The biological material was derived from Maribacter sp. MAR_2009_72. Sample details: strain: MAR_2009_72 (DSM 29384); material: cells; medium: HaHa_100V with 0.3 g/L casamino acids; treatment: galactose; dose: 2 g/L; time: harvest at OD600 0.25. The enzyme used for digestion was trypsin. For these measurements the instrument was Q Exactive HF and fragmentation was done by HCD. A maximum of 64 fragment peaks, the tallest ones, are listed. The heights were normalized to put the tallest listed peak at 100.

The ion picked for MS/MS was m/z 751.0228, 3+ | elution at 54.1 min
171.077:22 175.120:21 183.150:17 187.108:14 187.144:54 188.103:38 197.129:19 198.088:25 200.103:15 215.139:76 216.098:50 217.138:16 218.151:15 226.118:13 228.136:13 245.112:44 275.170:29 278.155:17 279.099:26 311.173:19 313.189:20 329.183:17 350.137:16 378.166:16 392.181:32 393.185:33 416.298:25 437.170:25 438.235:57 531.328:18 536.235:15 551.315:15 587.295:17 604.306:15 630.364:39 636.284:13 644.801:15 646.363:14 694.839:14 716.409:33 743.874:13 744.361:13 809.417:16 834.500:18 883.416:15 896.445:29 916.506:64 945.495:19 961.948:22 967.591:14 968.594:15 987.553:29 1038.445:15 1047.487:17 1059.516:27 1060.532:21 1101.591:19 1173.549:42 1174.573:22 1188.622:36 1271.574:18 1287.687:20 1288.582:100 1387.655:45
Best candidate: NTLSAYDVVN[Deamidated]NYSYDDLRK (confidence 0.90) or NTLSAYDVVNN[Deamidated]YSYDDLRK (confidence 0.10)
PTMs: deamidation on N10; Molecular formula: C98H147N25O36; Mass error: +1.1 ppm; Bond coverage: 12 of 18; Measured neutral mass: 2250.047 Da; Order not shown by the fragments: N1-T2, S4-D7, L17-K19
Peak identities for the first candidate:
mz,ion
416.298,y3
531.328,y4
646.363,y5
809.417,y6
896.445,y7
1059.516,y8
1173.549,y9
1288.582,y10
644.801,y10 2+
1387.655,y11
743.874,y12 2+
961.948,y16 2+
216.098,b2
329.183,b3
1271.574,y10-NH3
636.284,y10-NH3 2+
198.088,b2-H2O
311.173,b3-H2O
188.103,a2
350.137,internal AYD
378.166,internal YDV
437.170,internal SAYD